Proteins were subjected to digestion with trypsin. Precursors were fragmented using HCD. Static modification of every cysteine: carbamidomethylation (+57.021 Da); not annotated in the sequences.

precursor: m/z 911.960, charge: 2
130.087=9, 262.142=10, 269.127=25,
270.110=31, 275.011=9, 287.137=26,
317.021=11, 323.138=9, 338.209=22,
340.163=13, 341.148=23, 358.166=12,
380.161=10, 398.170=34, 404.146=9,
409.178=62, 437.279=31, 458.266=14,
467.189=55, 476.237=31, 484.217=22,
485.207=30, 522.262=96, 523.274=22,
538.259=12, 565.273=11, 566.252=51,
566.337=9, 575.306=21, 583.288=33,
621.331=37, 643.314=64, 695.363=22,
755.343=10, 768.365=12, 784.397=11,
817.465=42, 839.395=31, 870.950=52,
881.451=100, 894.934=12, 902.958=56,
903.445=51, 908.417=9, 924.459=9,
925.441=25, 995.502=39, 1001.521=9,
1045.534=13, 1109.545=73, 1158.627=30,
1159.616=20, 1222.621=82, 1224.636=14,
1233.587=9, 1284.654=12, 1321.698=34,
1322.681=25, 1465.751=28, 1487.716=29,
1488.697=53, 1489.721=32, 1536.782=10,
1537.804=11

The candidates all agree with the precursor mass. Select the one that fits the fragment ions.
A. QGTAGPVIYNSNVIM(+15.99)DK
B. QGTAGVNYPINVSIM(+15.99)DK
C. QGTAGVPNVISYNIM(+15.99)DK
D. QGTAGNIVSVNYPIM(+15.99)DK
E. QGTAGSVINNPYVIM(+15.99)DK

The answer is E. b and y ions matched to peaks: 9 for A, 8 for B, 7 for C, 8 for D and 13 for E.

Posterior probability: 99%
Peak annotations:
y1-NH3	130.087
y2	262.142
b3-H2O	269.127
b3-NH3	270.110
b3	287.137
b4-H2O	340.163
b4-NH3	341.148
b5-NH3	398.170
y3	409.178
y4-CH4SO	458.266
b6-H2O	484.217
b6-NH3	485.207
y4	522.262
b7-H2O	583.288
y5	621.331
y6	784.397
y7	881.451
p-H2O²⁺	902.958
p-NH3²⁺	903.445
b10-H2O	924.459
b10-NH3	925.441
y8	995.502
y9-CH4SO	1045.534
y9	1109.545
y10-CH4SO	1158.627
y10	1222.621
y11	1321.698
y13	1465.751
y14	1536.782